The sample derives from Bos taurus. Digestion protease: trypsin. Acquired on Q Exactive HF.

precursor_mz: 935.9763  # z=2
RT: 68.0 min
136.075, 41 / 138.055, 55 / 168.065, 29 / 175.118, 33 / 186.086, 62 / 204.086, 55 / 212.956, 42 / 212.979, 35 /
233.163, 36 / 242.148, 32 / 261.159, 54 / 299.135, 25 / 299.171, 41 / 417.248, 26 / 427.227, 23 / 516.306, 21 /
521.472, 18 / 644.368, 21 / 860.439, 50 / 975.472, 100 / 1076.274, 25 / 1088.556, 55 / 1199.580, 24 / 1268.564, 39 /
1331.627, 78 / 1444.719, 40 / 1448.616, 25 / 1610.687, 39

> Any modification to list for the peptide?
Yes (deamidation on N9).

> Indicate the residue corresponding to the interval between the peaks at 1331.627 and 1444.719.
Spacing 113.092 -> leucine or isoleucine (L/I), residue mass 113.084.

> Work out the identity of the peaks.
175.118	y1+
417.248	y3+
644.368	y5+
860.439	y7+
975.472	y8+
1088.556	y9+
1331.627	y11+
1444.719	y12+
186.086	b2+
299.171	b3+
427.227	b4+
1199.580	y10-NH3+
242.148	internal LQ

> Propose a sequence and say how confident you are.
ANLQIDQLN[Deamidated]TDLNLER 99%

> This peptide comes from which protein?
Myosin-9 (MYH9, F1MQ37), residues 1755 to 1770; it is shared, with other genes numbering 1.

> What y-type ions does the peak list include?
y1, y3, y5, y7, y8, y9, y11 and y12.